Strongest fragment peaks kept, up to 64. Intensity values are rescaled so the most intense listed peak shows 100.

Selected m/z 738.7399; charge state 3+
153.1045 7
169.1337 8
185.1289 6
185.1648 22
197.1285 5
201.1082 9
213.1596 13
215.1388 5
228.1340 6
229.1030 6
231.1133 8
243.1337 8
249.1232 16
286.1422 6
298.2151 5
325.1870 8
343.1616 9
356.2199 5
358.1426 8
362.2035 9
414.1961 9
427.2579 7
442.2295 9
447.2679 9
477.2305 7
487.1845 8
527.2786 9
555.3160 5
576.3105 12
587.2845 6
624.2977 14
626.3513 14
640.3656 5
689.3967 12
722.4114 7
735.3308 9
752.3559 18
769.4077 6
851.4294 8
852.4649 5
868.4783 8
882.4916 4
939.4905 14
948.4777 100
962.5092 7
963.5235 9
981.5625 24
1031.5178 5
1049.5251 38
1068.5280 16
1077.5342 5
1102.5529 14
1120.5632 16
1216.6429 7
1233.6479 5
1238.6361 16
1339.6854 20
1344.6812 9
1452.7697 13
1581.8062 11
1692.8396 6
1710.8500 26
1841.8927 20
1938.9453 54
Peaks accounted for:
| m/z | ion |
|---|---|
| 169.1337 | int. PV-CO |
| 185.1289 | int. IA |
| 185.1648 | a2 |
| 197.1285 | int. PV |
| 213.1596 | b2 |
| 215.1388 | int. IE-CO |
| 228.1340 | int. VQ |
| 243.1337 | int. IE |
| 298.2151 | int. IAL |
| 325.1870 | int. PVQ |
| 343.1616 | int. NDI |
| 356.2199 | int. LIE |
| 362.2035 | y4 |
| 414.1961 | int. NDIA |
| 427.2579 | int. ALIE |
| 442.2295 | b4 |
| 477.2305 | y5 |
| 555.3160 | b5 |
| 587.2845 | int. PVQFD |
| 624.2977 | y6 |
| 626.3513 | b6 |
| 722.4114 | b7-NH3 |
| 735.3308 | y7-NH3 |
| 752.3559 | y7 |
| 851.4294 | y8 |
| 948.4777 | y9 |
| 981.5625 | b9 |
| 1031.5178 | y10-H2O |
| 1049.5251 | y10 |
| 1102.5529 | y11-H2O |
| 1120.5632 | y11 |
| 1233.6479 | y12 |
| 1344.6812 | y13-H2O |
Top candidate: IVNDIALIELATPVQFDSAGK (confidence 99%)
Modified residues: none; Molecular formula: C100H164N24O32; Matched intensity: 55%; Backbone bonds with an ion: 13 of 20; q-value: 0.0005; From protein: Peptidase S1 domain-containing protein (NEMVEDRAFT_v1g25219, A7RW61); Position in protein: 90-110; Species: Nematostella vectensis

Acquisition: Derived from Nematostella vectensis. The peptides result from digestion with trypsin. What were the spectra measured on? Q Exactive. Peaks come from MaxQuant's processed lists, in which most multiply charged fragments are given as 1+.